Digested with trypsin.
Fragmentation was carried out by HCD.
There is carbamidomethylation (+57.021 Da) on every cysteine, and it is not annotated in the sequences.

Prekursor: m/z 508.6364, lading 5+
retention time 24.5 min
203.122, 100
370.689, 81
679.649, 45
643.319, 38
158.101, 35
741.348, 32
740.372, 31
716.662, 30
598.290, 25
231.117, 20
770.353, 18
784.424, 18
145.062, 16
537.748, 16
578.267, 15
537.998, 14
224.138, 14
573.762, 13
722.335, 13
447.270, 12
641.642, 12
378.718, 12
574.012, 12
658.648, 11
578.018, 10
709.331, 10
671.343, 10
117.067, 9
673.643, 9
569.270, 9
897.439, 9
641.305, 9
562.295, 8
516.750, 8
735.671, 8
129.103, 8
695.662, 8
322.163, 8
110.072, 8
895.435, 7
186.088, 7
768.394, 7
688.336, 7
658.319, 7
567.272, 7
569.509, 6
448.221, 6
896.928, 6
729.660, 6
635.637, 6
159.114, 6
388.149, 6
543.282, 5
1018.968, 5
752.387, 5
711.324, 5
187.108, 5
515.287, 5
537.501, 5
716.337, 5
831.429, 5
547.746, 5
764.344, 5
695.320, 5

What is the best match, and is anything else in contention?
1. MVSGQDESSDKEITHSVM(+15.99)DSGRK, 99%

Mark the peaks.
203.122 = a2; 679.649 = y18 3+; 741.348 = y20 3+; 598.290 = y16 3+; 231.117 = b2; 770.353 = y21 3+; 145.062 = SG internal; 224.138 = y4 2+; 722.335 = y19 3+; 447.270 = y4; 641.642 = y17 3+ isotope; 709.331 = y6; 117.067 = SG-CO internal; 641.305 = y17 3+; 562.295 = y5; 516.750 = y9 2+; 129.103 = y1-H2O; 110.072 = immonium H; 895.435 = y8; 186.088 = GQ internal; 688.336 = y12 2+; 567.272 = y10 2+; 448.221 = y8 2+; 896.928 = y16 2+; 159.114 = VS-CO internal; 388.149 = SGQD internal; 1018.968 = y18 2+; 752.387 = y13 2+; 187.108 = VS internal